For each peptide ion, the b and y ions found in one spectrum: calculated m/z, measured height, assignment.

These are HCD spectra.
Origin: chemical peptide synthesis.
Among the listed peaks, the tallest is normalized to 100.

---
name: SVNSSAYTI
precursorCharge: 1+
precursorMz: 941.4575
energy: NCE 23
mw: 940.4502
Mz: [709.315, 810.363, 546.252, 755.357, 475.215, 388.183, 301.151, 641.314, 554.282, 396.213, 233.150, 467.250]
rel: [100, 83, 64, 19, 16, 14, 12, 12, 10, 8, 6, 4]
annotation: ["b7", "b8", "b6", "y7", "b5", "b4", "b3", "y6", "y5", "y3", "y2", "y4"]

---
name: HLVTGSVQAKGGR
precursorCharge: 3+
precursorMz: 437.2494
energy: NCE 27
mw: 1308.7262
Mz: [530.299, 251.150, 480.765, 488.294, 586.841, 289.162, 595.320, 616.353, 417.257, 430.241, 694.388, 859.474, 308.680, 350.219, 960.522, 244.651, 358.214, 401.730, 508.288]
rel: [100, 53, 53, 37, 30, 23, 23, 23, 20, 17, 10, 10, 7, 7, 7, 3, 3, 3, 3]
annotation: ["y11^2", "b2", "y10^2", "y5", "y12^2", "y3", "b6", "y6", "y4", "y9^2", "b7", "y9", "y6^2", "b3", "y10", "y5^2", "y7^2", "y8^2", "b5"]

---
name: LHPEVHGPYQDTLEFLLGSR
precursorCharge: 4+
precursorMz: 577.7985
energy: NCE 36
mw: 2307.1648
Mz: [251.150, 432.257, 319.172, 692.409, 545.341, 821.452, 687.826, 808.889, 175.119, 637.302, 744.367, 515.759, 579.788, 713.373, 262.151, 934.536, 770.394, 576.314, 721.370, 882.423]
rel: [100, 79, 62, 33, 32, 21, 14, 13, 12, 9, 6, 5, 5, 5, 4, 4, 3, 1, 1, 1]
annotation: ["b2", "y4", "y3", "y6", "y5", "y7", "b12^2", "b14^2", "y1", "b11^2", "b13^2", "b9^2", "b10^2", "b6", "y2", "y8", "b7", "b5", "y12^2", "b15^2"]

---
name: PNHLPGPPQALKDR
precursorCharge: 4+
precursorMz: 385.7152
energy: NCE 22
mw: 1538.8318
Mz: [360.205, 539.804, 349.162, 462.767, 491.277, 414.240, 462.246, 231.627, 308.847, 418.241, 602.362, 827.473, 175.119, 308.664, 481.600, 616.320, 357.190, 531.325, 469.746, 505.264, 175.085, 266.166, 290.146, 397.900, 280.153, 405.716, 596.346, 730.421]
rel: [100, 92, 59, 49, 35, 20, 18, 13, 7, 7, 6, 6, 5, 5, 5, 5, 4, 4, 3, 3, 2, 2, 2, 2, 1, 1, 1, 1]
annotation: ["y10^3", "y10^2", "b3", "y8^2", "y9^2", "y7^2", "b4", "b4^2", "y8^3", "y3", "y5", "y7", "y1", "b6^2", "y13^3", "b6", "b7^2", "y4", "b9^2", "b10^2", "b3^2", "y4^2", "y2", "y11^3", "b5^2", "b8^2", "y11^2", "y6"]